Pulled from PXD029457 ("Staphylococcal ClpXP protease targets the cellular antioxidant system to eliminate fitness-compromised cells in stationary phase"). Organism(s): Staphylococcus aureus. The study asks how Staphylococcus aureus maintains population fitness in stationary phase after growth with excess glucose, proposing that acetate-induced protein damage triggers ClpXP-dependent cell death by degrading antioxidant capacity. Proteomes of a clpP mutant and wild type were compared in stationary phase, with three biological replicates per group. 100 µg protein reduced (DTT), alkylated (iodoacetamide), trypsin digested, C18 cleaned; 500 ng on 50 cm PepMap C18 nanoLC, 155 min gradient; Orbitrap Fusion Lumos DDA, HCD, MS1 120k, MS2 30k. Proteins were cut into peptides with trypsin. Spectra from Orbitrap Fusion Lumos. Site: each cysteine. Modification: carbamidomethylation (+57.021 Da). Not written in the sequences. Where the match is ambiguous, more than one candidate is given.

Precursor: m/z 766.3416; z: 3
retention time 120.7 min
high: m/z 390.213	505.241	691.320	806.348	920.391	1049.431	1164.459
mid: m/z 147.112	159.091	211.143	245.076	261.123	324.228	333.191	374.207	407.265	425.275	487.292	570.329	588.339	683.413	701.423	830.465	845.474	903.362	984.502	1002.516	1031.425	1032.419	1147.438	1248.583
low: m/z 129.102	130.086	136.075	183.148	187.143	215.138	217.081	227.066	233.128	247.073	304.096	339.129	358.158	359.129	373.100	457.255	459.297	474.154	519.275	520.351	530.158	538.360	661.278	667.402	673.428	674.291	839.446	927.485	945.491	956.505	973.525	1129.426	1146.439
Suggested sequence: YPIITIEDGMDENDWDGWK
How sure: 0.90
Not ruled out: PYIITIEDGMDENDWDGWK [0.05]
The order of two neighbouring residues is in doubt.
Chemical formula: C103H145N23O35S | Monoisotopic mass: 2295.9994 Da | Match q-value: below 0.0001 | Measured neutral mass: 2296.003 Da | Residues the ladder does not order: Y1-P2
Assigned peaks under the best match:
| m/z | ion |
|---|---|
| 1164.46 | y9 |
| 920.39 | y7 |
| 390.21 | y3 |
| 691.32 | y5 |
| 806.35 | y6 |
| 505.24 | y4 |
| 1049.43 | y8 |
| 1002.52 | b9 |
| 588.34 | b5 |
| 570.33 | b5-H2O |
| 1147.44 | y9-NH3 |
| 374.21 | b3 |
| 701.42 | b6 |
| 159.09 | Imm-W |
| 683.41 | b6-H2O |
| 245.08 | ED internal |
| 147.11 | y1 |
| 324.23 | PII internal |
| 903.36 | y7-NH3 |
| 487.29 | b4 |
| 211.14 | PI internal |
| 1248.58 | b11 |
| 830.47 | b7 |
| 261.12 | b2 |
| 333.19 | y2 |
| 984.50 | b9-H2O |
| 1031.43 | y8-H2O |
| 425.28 | PIIT internal |
| 459.30 | a4 |
| 130.09 | y1-NH3 |
| 129.10 | y1-H2O |
| 217.08 | ED-CO internal |
| 667.40 | PIITIE internal |
| 233.13 | a2 |
| 673.43 | a6 |
| 183.15 | PI-CO internal |
| 945.49 | b8 |
| 927.49 | b8-H2O |
| 227.07 | ED-H2O internal |
| 247.07 | MD internal |
| 1146.44 | y9-H2O |
| 215.14 | IT internal |
| 136.08 | Imm-Y |
| 187.14 | IT-CO internal |
| 304.10 | DGM internal |
| 538.36 | PIITI internal |
| 674.29 | y5-NH3 |